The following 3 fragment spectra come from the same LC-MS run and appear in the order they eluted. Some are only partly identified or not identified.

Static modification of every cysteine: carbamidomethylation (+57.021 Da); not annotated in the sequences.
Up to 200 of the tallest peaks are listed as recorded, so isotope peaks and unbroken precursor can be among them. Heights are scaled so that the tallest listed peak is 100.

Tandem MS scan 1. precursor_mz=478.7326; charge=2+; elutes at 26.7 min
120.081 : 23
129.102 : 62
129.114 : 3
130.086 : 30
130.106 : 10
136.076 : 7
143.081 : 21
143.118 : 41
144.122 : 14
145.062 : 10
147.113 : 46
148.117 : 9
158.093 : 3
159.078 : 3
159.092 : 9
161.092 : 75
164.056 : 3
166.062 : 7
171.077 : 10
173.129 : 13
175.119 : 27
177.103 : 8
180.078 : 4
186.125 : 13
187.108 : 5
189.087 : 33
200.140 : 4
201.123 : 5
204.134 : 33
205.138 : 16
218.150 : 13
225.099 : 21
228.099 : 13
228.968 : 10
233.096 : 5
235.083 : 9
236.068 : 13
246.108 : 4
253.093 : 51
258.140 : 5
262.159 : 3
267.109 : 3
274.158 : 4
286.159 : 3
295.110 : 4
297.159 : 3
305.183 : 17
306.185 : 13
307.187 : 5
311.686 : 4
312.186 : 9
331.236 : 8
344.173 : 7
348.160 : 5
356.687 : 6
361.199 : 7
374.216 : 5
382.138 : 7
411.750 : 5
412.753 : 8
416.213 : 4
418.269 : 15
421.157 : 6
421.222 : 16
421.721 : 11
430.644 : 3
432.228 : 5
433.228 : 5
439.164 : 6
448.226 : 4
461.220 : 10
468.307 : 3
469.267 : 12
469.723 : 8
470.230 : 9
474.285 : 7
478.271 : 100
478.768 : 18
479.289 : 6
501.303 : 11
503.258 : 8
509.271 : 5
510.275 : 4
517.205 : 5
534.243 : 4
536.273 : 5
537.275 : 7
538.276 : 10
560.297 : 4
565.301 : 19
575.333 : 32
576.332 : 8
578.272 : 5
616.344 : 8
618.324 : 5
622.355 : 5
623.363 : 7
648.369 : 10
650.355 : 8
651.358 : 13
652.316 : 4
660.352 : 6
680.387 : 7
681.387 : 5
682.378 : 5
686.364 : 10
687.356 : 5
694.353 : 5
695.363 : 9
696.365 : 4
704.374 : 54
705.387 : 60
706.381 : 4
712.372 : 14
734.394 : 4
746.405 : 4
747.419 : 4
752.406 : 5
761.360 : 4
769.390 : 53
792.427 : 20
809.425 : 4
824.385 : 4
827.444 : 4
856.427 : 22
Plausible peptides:
1. DHETLWR [fairly confident, 95%]
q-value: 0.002
Residues whose order the peaks leave open: none
Fragment annotation:
175.119: y_1
361.199: y_2
474.285: y_3
575.333: y_4
704.374: y_5
421.222: y_6++
253.093: b_2
382.138: b_3
158.093: y_1-NH3
344.173: y_2-NH3
686.364: y_5-H2O
687.356: y_5-NH3
235.083: b_2-H2O
225.099: a_2
129.114: immonium R
159.092: immonium W
421.721: y_6++ isotope
576.332: y_4 isotope

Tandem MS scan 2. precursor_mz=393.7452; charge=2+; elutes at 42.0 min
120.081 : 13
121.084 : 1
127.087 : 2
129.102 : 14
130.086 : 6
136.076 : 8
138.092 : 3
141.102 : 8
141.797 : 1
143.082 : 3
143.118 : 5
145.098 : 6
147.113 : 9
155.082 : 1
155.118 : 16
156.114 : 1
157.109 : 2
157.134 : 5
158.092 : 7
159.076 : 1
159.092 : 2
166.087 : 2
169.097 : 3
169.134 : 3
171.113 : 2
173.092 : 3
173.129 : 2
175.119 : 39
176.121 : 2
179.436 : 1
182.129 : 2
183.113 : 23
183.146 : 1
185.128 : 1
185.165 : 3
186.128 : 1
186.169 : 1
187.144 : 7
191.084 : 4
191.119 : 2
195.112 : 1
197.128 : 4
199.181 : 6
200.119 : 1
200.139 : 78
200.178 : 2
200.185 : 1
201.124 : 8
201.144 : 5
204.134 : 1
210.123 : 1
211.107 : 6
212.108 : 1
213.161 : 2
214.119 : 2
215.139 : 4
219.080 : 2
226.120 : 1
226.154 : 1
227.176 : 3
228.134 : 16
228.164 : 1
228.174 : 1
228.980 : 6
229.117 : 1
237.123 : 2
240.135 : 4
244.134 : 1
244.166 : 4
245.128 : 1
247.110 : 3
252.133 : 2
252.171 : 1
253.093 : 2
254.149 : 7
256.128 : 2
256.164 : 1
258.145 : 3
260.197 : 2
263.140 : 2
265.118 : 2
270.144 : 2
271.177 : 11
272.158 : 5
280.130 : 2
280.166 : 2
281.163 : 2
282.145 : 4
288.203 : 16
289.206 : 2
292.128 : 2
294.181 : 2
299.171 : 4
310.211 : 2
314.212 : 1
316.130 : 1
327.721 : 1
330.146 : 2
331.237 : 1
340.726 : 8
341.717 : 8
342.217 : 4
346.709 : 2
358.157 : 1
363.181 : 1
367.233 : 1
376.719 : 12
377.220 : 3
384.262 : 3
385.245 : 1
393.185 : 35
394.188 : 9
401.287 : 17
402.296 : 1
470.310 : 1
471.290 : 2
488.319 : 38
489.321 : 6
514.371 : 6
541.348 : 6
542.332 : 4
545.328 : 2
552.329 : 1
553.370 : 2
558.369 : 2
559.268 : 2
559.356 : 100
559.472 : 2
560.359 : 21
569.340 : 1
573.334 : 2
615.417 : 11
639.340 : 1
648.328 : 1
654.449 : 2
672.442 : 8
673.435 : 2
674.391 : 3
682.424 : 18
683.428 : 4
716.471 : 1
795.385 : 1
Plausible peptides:
1. NLASLLR [fairly confident, 95%]
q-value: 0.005
Residues whose order the peaks leave open: none
Fragment annotation:
175.119: y_1
288.203: y_2
401.287: y_3
488.319: y_4
559.356: y_5
672.442: y_6
228.134: b_2
299.171: b_3
157.109: y_1-H2O
158.092: y_1-NH3
384.262: y_3-NH3
470.310: y_4-H2O
471.290: y_4-NH3
541.348: y_5-H2O
542.332: y_5-NH3
327.721: y_6-H2O++
210.123: b_2-H2O
211.107: b_2-NH3
281.163: b_3-H2O
282.145: b_3-NH3
200.139: a_2
271.177: a_3
157.134: int(LA-CO)
159.076: int(AS)
173.129: int(SL-CO)
183.113: int(SL-H2O)
185.128: int(LA)
199.181: int(LL-CO)
201.124: int(SL)
227.176: int(LL)
254.149: int(LAS-H2O)
272.158: int(LAS)
385.245: int(LASL)
176.121: y_1 isotope
212.108: b_2-NH3 isotope
289.206: y_2 isotope
489.321: y_4 isotope
560.359: y_5 isotope

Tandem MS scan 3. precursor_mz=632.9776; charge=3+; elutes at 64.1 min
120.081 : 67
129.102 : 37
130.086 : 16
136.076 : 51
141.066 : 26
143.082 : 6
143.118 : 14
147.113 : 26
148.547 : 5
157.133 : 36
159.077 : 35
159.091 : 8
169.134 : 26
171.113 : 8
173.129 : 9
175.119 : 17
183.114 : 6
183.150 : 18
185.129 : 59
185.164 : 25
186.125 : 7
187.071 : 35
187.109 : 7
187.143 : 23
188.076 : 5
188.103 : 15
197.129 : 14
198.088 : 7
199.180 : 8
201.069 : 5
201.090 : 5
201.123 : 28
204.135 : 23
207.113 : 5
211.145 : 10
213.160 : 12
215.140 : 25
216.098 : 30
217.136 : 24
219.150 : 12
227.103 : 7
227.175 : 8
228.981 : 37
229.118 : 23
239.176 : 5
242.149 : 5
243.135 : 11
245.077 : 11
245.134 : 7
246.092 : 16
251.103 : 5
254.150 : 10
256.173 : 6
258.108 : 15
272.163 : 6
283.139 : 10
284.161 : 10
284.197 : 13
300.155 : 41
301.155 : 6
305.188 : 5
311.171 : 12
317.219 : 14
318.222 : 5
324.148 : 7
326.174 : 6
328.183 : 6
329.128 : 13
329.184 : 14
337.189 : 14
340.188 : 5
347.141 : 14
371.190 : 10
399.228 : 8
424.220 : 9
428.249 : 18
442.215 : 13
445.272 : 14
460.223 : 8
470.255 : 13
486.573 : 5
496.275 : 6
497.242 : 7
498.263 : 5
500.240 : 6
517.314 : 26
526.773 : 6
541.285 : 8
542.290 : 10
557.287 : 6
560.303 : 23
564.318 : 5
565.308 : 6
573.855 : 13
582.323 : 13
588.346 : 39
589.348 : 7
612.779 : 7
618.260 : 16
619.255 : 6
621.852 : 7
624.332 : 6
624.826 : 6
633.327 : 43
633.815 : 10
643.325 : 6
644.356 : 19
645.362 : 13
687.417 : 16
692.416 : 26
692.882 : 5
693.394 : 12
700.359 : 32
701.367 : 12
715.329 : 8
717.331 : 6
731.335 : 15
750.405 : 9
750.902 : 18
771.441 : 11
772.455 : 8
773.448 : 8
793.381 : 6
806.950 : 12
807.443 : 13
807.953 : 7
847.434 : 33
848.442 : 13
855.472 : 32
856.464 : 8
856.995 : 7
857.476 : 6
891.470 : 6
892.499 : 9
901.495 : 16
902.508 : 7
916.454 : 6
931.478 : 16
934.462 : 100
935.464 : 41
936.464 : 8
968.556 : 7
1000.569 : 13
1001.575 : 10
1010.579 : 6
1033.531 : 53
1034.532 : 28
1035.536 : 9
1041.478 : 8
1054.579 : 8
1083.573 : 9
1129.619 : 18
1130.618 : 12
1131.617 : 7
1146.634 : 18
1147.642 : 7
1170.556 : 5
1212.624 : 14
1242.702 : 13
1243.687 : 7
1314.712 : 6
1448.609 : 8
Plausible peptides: unidentified
A peptide near this m/z would explain some peaks: IAVLDAALEVEKPEISAK, charge 3, m/z 632.69; its peaks: y_1 147.113, b_2 185.129, b_3 284.197, y_7 772.455, y_8 901.495, y_9 1000.569, y_11 1242.702

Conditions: Recorded for this sample: organism: Metallosphaera javensis; material: whole cells; treatment: none (host monoculture). Cleaved with trypsin. Spectra from Orbitrap Exploris 480, fragmentation method HCD.